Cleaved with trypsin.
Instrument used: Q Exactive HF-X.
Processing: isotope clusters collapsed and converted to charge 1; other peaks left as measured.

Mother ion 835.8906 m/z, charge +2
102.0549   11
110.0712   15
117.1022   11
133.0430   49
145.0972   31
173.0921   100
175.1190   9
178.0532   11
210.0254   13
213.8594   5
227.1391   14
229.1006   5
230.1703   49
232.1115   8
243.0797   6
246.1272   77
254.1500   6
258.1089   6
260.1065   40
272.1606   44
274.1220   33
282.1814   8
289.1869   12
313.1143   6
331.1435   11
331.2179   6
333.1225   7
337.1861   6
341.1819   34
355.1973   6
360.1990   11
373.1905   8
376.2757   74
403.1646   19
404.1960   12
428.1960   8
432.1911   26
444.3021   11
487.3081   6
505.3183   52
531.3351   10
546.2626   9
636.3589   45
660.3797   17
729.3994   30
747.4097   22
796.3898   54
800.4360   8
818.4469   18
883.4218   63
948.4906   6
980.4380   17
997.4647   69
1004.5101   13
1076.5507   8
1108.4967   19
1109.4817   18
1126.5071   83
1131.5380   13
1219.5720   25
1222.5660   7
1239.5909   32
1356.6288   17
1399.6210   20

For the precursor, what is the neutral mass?
1669.767 Da, the result of (m/z minus 1.00728) times 2.

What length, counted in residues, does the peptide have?
12 residues.

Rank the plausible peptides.
TAVC[Carbamidomethyl]IENSC[Carbamidomethyl]MEK[TMT6plex]
Match probability: 99%

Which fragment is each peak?
m/z 376.2757: y(1)
m/z 505.3183: y(2)
m/z 636.3589: y(3)
m/z 796.3898: y(4)
m/z 883.4218: y(5)
m/z 997.4647: y(6)
m/z 1126.5071: y(7)
m/z 1239.5909: y(8)
m/z 1399.6210: y(9)
m/z 173.0921: b(2)
m/z 272.1606: b(3)
m/z 432.1911: b(4)
m/z 487.3081: y(2)-H2O
m/z 980.4380: y(6)-NH3
m/z 1108.4967: y(7)-H2O
m/z 1109.4817: y(7)-NH3
m/z 1222.5660: y(8)-NH3
m/z 254.1500: b(3)-H2O
m/z 145.0972: a(2)
m/z 404.1960: a(4)
m/z 232.1115: int. VC[Carbamidomethyl]-CO
m/z 246.1272: int. C[Carbamidomethyl]I-CO
m/z 260.1065: int. VC[Carbamidomethyl]
m/z 274.1220: int. C[Carbamidomethyl]I
m/z 331.1435: int. AVC[Carbamidomethyl]
m/z 373.1905: int. VC[Carbamidomethyl]I
m/z 403.1646: int. C[Carbamidomethyl]IE
m/z 102.0549: Imm-E
m/z 133.0430: Imm-C(cam)
m/z 230.1703: tag ion

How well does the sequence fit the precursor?
The calculated m/z equals 835.8911; accordingly, the error equals -0.6 ppm.